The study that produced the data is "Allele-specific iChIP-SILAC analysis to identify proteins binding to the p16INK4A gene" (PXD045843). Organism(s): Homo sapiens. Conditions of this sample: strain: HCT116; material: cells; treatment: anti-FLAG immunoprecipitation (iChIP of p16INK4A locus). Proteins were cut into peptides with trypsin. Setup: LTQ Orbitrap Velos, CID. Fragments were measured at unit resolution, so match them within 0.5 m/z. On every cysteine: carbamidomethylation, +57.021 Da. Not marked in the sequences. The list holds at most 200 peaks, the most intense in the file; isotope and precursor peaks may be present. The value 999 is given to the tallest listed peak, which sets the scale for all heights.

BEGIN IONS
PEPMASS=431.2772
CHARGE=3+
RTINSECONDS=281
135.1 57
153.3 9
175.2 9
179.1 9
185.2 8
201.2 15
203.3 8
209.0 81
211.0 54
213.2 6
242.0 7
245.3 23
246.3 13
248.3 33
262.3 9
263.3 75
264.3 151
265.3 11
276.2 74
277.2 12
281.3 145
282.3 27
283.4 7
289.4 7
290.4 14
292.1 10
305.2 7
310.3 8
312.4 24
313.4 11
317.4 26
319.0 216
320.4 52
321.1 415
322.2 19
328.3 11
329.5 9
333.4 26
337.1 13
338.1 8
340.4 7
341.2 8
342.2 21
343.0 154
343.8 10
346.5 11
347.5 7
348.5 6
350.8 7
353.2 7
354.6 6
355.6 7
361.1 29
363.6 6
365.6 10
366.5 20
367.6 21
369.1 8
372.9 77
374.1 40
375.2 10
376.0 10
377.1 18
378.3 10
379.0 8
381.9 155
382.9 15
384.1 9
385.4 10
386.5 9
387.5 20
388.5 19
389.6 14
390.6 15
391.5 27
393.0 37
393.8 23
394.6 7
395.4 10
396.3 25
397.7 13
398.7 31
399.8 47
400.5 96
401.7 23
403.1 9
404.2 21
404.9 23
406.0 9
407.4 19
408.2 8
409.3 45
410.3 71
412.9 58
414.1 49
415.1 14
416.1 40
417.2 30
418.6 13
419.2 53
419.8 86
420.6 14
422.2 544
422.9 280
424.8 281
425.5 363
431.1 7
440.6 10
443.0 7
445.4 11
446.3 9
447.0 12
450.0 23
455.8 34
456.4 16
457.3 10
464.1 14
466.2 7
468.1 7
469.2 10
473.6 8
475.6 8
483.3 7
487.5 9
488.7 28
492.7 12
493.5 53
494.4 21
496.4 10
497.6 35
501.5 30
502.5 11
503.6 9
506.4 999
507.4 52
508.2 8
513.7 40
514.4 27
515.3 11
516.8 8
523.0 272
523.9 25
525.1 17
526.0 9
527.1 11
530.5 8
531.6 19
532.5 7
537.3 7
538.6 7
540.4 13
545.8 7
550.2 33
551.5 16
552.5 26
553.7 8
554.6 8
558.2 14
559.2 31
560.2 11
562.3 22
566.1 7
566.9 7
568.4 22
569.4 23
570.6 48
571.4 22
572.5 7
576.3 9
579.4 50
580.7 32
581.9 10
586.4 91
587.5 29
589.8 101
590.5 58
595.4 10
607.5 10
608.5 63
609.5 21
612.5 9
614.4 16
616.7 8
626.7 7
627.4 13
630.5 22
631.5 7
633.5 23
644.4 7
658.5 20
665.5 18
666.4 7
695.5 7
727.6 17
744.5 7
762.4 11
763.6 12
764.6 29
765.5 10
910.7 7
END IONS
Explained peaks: 281.3 y2, 396.3 y3, 343.0 y6²⁺, 523.0 y9²⁺, 589.8 y10²⁺, 248.3 b2, 608.5 b5, 400.5 b7²⁺, 506.4 b9²⁺, 264.3 y2-NH3, 425.5 precursor-H2O³⁺, 609.5 b5 M+1
Call: IK(+6.02)K(+6.02)PEGK(+6.02)PDQK(+6.02) [high]
Modifications: a heavy SILAC label on K2, a heavy SILAC label on K3, a heavy SILAC label on K7 and a heavy SILAC label on K11 | Matched intensity: 31% | Backbone bonds with an ion: 6 of 10 | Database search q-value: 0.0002 | From protein: Matrin-3 (MATR3, P43243)